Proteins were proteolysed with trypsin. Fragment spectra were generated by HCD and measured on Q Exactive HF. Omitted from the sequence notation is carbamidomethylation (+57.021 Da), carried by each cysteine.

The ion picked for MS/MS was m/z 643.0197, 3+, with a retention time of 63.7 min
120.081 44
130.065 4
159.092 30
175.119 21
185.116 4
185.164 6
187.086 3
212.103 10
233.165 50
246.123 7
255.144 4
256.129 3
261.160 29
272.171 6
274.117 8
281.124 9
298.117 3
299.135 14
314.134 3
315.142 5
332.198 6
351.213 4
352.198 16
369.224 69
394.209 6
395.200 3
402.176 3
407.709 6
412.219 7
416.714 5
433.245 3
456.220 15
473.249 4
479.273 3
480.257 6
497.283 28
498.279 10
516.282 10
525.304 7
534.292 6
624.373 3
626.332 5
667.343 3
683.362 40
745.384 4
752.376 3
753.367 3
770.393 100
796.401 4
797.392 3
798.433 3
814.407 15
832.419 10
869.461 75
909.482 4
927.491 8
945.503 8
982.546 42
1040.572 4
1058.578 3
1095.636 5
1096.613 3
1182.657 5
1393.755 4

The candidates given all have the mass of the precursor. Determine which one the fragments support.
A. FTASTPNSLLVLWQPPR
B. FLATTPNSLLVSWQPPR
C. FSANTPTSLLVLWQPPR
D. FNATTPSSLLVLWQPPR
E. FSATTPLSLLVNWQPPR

B - FLATTPNSLLVSWQPPR. The b and y ion matches total 6 for A, 21 for B, 6 for C, 6 for D and 7 for E.

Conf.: 99%
Explained peaks:
175.119	y1 +R
272.171	y2 +P
369.224	y3 +P
185.116	y3++
497.283	y4 +Q
683.362	y5 +W
770.393	y6 +S
869.461	y7 +V
982.546	y8 +L
1095.636	y9 +L
1182.657	y10 +S
1393.755	y12 +PN
798.433	y14++ +TT
261.160	b2 +FL
332.198	b3 +A
433.245	b4 +T
534.292	b5 +T
745.384	b7 +PN
832.419	b8 +S
945.503	b9 +L
1058.578	b10 +L
255.144	y2-NH3
351.213	y3-H2O
352.198	y3-NH3
479.273	y4-H2O
480.257	y4-NH3
753.367	y6-NH3
516.282	b5-H2O
814.407	b8-H2O
927.491	b9-H2O
1040.572	b10-H2O
233.165	a2
212.103	internal PN
246.123	internal SW-CO
274.117	internal SW
281.124	internal PNS-H2O
299.135	internal PNS
315.142	internal WQ
402.176	internal SWQ
412.219	internal PNSL
525.304	internal PNSLL
624.373	internal PNSLLV
120.081	imm(F)
159.092	imm(W)